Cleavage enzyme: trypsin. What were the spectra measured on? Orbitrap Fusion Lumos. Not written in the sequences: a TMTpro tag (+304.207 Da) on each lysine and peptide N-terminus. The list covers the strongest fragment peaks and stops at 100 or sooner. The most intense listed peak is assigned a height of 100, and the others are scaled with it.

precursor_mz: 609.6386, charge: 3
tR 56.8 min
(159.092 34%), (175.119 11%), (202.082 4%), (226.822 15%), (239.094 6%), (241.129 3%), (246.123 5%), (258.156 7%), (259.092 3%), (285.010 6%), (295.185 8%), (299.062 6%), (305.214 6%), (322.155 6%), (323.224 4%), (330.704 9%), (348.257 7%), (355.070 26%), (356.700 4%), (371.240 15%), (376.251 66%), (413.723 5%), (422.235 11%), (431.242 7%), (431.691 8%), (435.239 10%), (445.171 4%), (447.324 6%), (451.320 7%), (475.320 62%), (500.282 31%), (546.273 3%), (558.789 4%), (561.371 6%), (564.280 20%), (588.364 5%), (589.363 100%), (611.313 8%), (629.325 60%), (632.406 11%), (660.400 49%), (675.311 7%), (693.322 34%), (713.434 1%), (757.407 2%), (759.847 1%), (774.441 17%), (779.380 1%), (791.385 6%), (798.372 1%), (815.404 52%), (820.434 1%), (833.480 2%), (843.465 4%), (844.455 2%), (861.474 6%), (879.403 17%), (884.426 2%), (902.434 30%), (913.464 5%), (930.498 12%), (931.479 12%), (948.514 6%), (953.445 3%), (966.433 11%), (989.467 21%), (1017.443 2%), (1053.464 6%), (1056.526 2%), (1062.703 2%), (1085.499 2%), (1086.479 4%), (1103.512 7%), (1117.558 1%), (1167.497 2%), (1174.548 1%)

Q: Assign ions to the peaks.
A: 589.363 b3; 376.251 b1; 475.320 b2; 629.325 y5-CH4SO; 815.404 y6-CH4SO; 660.400 b4; 159.092 imm(W); 693.322 y5; 500.282 y4-CH4SO; 902.434 y7-CH4SO; 989.467 y8-CH4SO; 564.280 y4; 879.403 y6; 774.441 b5; 371.240 y3-CH4SO; 931.479 b7-NH3; 930.498 b7-H2O; 966.433 y7; 175.119 y1; 632.406 a4; 435.239 y3; 431.691 y6-NH3++; 348.257 a1; 1103.512 y9-CH4SO; 258.156 y2-CH4SO; 675.311 y5-H2O; 948.514 b7; 305.214 cleaved tag; 561.371 a3; 447.324 a2; 322.155 y2; 861.474 b6; 1053.464 y8; 843.465 b6-H2O; 445.171 WEE internal; 202.082 NS internal; 259.092 EE internal; 546.273 y4-H2O; 833.480 a6; 844.455 b6-NH3; 1174.548 y10-CH4SO; 1117.558 b8-NH3

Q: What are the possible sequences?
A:
- AVNANSSWEEIM[Oxidation]R | 0.99